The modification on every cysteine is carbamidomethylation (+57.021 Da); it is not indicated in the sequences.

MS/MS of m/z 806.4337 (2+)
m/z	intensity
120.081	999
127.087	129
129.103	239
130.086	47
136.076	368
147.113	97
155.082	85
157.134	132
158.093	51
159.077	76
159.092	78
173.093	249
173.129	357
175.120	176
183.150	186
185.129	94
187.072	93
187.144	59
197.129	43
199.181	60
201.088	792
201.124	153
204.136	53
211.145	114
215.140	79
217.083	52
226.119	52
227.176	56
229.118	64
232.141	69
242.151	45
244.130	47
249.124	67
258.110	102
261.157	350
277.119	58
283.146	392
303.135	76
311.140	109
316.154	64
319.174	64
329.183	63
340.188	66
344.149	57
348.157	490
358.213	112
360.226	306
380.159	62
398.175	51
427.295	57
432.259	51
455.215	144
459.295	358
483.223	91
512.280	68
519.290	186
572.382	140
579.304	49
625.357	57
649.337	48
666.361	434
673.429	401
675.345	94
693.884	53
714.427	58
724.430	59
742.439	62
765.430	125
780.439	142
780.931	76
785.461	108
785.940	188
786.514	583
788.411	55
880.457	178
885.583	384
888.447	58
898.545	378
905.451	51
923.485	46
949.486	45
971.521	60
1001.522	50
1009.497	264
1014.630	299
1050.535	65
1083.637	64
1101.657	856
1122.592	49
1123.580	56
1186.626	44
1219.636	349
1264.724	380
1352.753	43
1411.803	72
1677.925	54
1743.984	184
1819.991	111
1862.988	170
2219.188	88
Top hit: AEFYSEVLTIVVGGK [firm]
Calculated monoisotopic mass: 1610.8556 Da
Error: -1.7 ppm
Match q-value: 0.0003
Neutral mass: 1610.853 Da
Ion assignments:
147.113	y1
204.136	y2
261.157	y3
360.226	y4
459.295	y5
572.382	y6
673.429	y7
786.514	y8
885.583	y9
1014.630	y10
1101.657	y11
1264.724	y12
1411.803	y13
201.088	b2
348.157	b3
129.103	y1-H2O
130.086	y1-NH3
244.130	y3-NH3
173.093	a2
187.144	int(LT-CO)
197.129	int(LT-H2O)
201.124	int(EV-CO)
215.140	int(LT)
217.083	int(SE)
229.118	int(EV)
249.124	int(EF-CO)
277.119	int(EF)
283.146	int(FY-CO)
311.140	int(FY)
316.154	int(SEV)
398.175	int(FYS)
427.295	int(VLTI)
120.081	F immonium
136.076	Y immonium

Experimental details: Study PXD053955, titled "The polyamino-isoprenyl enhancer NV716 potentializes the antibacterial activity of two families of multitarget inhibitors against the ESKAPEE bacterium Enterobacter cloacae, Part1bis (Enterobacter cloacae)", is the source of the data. Organism: Enterobacter cloacae. Sample details: strain: ATCC 23355; material: cell lysate; extract: streptavidin enrichment of click-labelled proteins. Digestion protease: trypsin. The data come from Q Exactive Plus. Peaks come from MaxQuant's processed lists, in which most multiply charged fragments are given as 1+.